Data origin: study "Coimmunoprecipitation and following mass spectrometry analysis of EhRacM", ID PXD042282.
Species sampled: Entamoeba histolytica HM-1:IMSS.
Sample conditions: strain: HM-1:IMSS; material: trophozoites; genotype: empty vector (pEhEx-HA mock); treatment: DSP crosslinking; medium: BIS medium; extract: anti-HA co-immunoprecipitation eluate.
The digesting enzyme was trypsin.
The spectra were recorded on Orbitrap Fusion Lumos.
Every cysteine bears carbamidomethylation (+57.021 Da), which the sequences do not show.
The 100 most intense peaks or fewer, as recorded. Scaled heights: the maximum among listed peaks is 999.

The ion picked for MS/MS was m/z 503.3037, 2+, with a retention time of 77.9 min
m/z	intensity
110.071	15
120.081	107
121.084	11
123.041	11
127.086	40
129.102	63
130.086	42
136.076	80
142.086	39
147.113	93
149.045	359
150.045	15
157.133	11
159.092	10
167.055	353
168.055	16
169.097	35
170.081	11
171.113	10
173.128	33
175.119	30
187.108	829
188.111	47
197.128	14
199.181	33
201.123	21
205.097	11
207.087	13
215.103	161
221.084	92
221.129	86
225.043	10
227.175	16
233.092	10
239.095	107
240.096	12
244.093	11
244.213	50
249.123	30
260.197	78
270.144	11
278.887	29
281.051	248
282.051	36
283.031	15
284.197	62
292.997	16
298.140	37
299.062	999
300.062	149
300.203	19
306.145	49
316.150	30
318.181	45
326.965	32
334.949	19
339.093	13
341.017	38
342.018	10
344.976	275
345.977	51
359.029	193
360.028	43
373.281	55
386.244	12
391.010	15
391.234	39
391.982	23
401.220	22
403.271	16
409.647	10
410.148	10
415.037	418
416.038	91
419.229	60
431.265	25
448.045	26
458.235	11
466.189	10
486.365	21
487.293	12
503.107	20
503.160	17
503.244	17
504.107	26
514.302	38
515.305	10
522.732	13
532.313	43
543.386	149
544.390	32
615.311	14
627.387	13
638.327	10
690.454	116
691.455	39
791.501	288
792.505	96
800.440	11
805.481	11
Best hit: DVTFGLLLK
Chance of being right: 99%
Next best: none close
Share of listed intensity explained: 35%; Backbone bonds with an ion: 7 of 8; Protein: Wntless-like transmembrane domain-containing protein (EHI_137920, C4LZF3); Neutral mass: 1004.593 Da
Annotated peaks: 147.11: y1+ | 260.20: y2+ | 373.28: y3+ | 486.37: y4+ | 543.39: y5+ | 690.45: y6+ | 791.50: y7+ | 215.10: b2+ | 316.15: b3+ | 129.10: y1-H2O+ | 130.09: y1-NH3+ | 298.14: b3-H2O+ | 615.31: b6-H2O+ | 187.11: a2+ | 284.20: int GLL | 306.15: int TFG | 318.18: int FGL | 419.23: int TFGL | 431.27: int FGLL | 120.08: imm F | 121.08: imm F isotope | 188.11: a2+ isotope | 544.39: y5+ isotope | 691.46: y6+ isotope | 792.51: y7+ isotope